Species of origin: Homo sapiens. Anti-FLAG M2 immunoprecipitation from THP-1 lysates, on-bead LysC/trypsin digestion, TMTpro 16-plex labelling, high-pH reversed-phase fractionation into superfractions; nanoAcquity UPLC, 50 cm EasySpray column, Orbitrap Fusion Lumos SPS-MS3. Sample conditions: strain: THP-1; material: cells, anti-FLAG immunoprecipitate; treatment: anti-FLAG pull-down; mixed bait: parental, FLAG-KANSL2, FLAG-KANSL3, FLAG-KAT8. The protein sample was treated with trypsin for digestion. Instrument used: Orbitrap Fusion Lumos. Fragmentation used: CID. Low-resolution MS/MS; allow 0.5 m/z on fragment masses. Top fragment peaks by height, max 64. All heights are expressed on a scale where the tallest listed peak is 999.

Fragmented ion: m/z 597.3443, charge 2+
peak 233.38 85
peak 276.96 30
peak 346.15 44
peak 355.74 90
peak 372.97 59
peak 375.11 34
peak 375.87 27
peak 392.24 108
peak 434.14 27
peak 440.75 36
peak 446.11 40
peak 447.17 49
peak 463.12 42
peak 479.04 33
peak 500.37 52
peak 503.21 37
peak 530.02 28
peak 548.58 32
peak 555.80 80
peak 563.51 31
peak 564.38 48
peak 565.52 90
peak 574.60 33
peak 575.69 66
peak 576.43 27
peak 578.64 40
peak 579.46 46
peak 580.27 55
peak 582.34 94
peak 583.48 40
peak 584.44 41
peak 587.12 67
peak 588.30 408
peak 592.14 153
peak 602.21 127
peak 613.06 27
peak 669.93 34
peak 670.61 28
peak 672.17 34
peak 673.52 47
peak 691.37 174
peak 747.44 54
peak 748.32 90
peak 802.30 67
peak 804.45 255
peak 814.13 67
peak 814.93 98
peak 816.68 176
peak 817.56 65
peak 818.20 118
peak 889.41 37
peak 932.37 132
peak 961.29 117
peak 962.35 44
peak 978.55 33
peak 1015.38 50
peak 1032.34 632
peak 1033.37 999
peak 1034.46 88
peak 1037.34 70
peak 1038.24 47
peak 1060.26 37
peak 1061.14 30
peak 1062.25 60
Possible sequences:
1. [+304.2071]-SAEVIQSR, 0.99
Mods: a TMTpro tag on the N-terminus
Calculated monoisotopic mass: 1192.6736 Da
Error: +0.3 ppm
Explained intensity: 26%
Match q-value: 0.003
Protein: Histone acetyltransferase KAT8 (KAT8, Q9H7Z6)
Residues: 72-79
Organism: Homo sapiens
Residues the ladder does not order: S7-R8
Identified fragments:
peak 233.38 85 = ?
peak 276.96 30 = ?
peak 346.15 44 = ?
peak 355.74 90 = ?
peak 372.97 59 = y3-NH3
peak 375.11 34 = ?
peak 375.87 27 = ?
peak 392.24 108 = b1
peak 434.14 27 = ?
peak 440.75 36 = ?
peak 446.11 40 = ?
peak 447.17 49 = ?
peak 463.12 42 = b2
peak 479.04 33 = ?
peak 500.37 52 = ?
peak 503.21 37 = y4
peak 530.02 28 = ?
peak 548.58 32 = ?
peak 555.80 80 = ?
peak 563.51 31 = ?
peak 564.38 48 = ?
peak 565.52 90 = ?
peak 574.60 33 = ?
peak 575.69 66 = ?
peak 576.43 27 = ?
peak 578.64 40 = ?
peak 579.46 46 = ?
peak 580.27 55 = ?
peak 582.34 94 = ?
peak 583.48 40 = ?
peak 584.44 41 = ?
peak 587.12 67 = ?
peak 588.30 408 = p-H2O++
peak 592.14 153 = b3
peak 602.21 127 = y5
peak 613.06 27 = ?
peak 669.93 34 = ?
peak 670.61 28 = ?
peak 672.17 34 = ?
peak 673.52 47 = ?
peak 691.37 174 = b4
peak 747.44 54 = ?
peak 748.32 90 = ?
peak 802.30 67 = y7
peak 804.45 255 = b5
peak 814.13 67 = ?
peak 814.93 98 = ?
peak 816.68 176 = ?
peak 817.56 65 = ?
peak 818.20 118 = ?
peak 889.41 37 = ?
peak 932.37 132 = b6
peak 961.29 117 = ?
peak 962.35 44 = ?
peak 978.55 33 = ?
peak 1015.38 50 = ?
peak 1032.34 632 = ?
peak 1033.37 999 = ?
peak 1034.46 88 = ?
peak 1037.34 70 = ?
peak 1038.24 47 = ?
peak 1060.26 37 = ?
peak 1061.14 30 = ?
peak 1062.25 60 = ?